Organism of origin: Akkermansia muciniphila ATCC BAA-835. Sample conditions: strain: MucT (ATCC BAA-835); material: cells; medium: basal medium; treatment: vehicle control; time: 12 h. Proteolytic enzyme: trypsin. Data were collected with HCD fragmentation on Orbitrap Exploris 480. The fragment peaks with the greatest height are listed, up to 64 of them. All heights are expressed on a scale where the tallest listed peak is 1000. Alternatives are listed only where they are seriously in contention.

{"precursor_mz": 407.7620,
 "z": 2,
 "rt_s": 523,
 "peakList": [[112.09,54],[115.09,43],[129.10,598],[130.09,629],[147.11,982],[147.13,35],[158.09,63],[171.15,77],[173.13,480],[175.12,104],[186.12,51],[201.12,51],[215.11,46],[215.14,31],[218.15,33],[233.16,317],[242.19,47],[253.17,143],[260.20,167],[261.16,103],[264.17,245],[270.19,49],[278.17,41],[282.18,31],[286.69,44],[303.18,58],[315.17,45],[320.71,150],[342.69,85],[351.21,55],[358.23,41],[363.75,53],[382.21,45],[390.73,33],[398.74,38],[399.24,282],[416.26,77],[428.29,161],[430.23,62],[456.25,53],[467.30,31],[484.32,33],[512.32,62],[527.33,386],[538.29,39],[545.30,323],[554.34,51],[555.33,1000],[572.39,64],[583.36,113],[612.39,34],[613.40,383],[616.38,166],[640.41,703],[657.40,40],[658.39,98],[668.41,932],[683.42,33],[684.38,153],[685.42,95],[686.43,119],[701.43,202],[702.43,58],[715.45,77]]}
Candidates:
1. IERGVIK, probability 99%
Molecular formula: C36H67N11O10; Intensity explained: 59%; Cleavages seen: 6 of 6
Interpreted peaks:
ion	m/z
Imm-R-NH3	112.09
y1-H2O+	129.10
y1-NH3+	130.09
y1+	147.11
a2+	215.14
y2-H2O+	242.19
y2+	260.20
b5++	278.17
y5++	286.69
y6++	351.21
b3-NH3+	382.21
b3+	399.24
b4+	456.25
a5+	527.33
b5-NH3+	538.29
b5+	555.33
y5+	572.39
a6+	640.41
b6+	668.41
y6-H2O+	683.42
y6+	701.43